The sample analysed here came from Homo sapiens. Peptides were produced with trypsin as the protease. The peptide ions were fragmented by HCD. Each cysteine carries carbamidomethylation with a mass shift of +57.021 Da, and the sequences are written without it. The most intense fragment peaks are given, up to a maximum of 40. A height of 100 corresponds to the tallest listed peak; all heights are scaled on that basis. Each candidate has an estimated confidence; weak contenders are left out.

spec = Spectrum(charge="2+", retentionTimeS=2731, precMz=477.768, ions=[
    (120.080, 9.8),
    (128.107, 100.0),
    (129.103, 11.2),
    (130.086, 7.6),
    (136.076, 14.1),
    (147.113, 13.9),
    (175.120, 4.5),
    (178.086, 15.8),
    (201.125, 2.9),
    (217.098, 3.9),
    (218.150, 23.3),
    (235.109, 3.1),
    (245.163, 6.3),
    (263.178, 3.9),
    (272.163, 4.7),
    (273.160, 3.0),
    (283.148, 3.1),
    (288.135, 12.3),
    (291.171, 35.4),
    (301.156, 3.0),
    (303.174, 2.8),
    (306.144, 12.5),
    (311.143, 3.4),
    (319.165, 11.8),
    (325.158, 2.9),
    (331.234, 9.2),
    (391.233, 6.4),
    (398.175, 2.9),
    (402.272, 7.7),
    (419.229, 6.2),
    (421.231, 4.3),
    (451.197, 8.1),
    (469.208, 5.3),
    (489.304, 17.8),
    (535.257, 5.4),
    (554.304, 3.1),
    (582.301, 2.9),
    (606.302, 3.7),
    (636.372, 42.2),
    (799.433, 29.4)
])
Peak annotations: 147.113 -> y1 +K; 218.150 -> y2 +A; 331.234 -> y3 +I; 402.272 -> y4 +A; 489.304 -> y5 +S; 636.372 -> y6 +F; 799.433 -> y7 +Y; 319.165 -> b2 +[+42.0106]-IY; 129.103 -> y1-H2O; 130.086 -> y1-NH3; 201.125 -> y2-NH3; 301.156 -> b2-H2O; 535.257 -> b4-H2O; 128.107 -> a1; 291.171 -> a2; 217.098 -> int(FS-H2O); 235.109 -> int(FS); 272.163 -> int(SAI); 288.135 -> int(FSA-H2O); 306.144 -> int(FSA); 419.229 -> int(FSAI); 469.208 -> int(YFSA); 120.080 -> F immonium; 136.076 -> Y immonium
Plausible peptides:
* [+42.0106]-IYFSAIAK [99%]
PTMs: acetylation on the N-terminus | Formula: C47H71N9O12 | Matched intensity: 84% | Bonds covered: 7 of 7 | Protein: WASH complex subunit 5 (WASHC5, Q12768) | Position in protein: 929-936